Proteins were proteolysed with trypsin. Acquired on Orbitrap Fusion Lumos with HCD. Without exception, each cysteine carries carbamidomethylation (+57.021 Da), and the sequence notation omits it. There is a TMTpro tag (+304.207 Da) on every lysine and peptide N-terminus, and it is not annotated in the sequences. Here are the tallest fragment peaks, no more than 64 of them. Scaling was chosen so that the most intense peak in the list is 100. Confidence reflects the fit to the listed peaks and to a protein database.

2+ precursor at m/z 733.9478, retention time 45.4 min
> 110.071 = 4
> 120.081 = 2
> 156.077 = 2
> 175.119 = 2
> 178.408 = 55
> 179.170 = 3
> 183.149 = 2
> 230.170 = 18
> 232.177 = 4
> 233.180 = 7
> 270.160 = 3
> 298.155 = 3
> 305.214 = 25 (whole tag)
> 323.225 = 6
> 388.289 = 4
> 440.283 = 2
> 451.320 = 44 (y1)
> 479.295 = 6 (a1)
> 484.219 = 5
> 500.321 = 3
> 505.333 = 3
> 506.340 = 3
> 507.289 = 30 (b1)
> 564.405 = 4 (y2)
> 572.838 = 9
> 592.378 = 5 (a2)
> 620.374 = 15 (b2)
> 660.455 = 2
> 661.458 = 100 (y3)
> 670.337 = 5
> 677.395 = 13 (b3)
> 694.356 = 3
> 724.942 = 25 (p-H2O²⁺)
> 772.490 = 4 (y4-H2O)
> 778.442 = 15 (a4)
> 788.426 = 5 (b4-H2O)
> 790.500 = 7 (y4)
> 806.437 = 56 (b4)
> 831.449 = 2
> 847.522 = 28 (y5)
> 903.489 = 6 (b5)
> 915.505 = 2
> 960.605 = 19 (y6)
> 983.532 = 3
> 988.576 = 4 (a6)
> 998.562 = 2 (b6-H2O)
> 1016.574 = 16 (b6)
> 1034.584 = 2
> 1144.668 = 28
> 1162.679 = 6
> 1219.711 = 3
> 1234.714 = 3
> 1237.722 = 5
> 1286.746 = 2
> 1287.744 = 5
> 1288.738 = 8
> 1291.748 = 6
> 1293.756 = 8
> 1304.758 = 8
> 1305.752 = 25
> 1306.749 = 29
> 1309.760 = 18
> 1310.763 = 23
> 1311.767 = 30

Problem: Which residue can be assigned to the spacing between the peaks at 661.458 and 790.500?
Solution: The residue matching the gap of 129.042 is glutamate (E), residue mass 129.043.

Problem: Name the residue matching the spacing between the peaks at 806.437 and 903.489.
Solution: The spacing comes out at 97.052. That corresponds to proline (P), residue mass 97.053.

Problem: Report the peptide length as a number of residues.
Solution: The peptide is 7 residues long.

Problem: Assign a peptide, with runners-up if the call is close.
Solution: W(+15.99)LGEPIK 0.90

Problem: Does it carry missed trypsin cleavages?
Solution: None were missed.

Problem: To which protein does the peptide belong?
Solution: Protein arginine N-methyltransferase 5 (PRMT5, O14744), residues 221 to 227.

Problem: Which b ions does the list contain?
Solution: b1, b2, b3, b4, b5 and b6.